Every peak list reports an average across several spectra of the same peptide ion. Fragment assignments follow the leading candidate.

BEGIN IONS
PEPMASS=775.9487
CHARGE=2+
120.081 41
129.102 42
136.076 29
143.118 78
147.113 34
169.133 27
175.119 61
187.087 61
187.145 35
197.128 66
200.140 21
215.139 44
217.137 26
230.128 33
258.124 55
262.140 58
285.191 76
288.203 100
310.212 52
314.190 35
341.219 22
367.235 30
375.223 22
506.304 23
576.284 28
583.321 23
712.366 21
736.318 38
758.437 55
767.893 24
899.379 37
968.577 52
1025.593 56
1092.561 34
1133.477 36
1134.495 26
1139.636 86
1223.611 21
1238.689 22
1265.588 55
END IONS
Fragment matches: y2 at 262.140, y3 at 375.223, y7 at 758.437, y9 at 968.577, y10 at 1025.593, y11 at 1139.636, y12 at 1238.689, b7 at 583.321, a2 at 143.118, VAAV internal at 341.219
Interpretation: AVAAVNGPIAQALIGK(cm) [90%]
Formula: C69H119N19O21 | Monoisotopic mass: 1549.8828 Da | Cleavages seen: 7 of 15 | Source protein: Enolase (eno, P0A6P9) | Protein positions: 67-82 | Organism: Escherichia coli | Residues the ladder does not order: A1-A4, P8-I9, A10-L13, G15-K16

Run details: Sample from Escherichia coli. How were the ions fragmented? By HCD.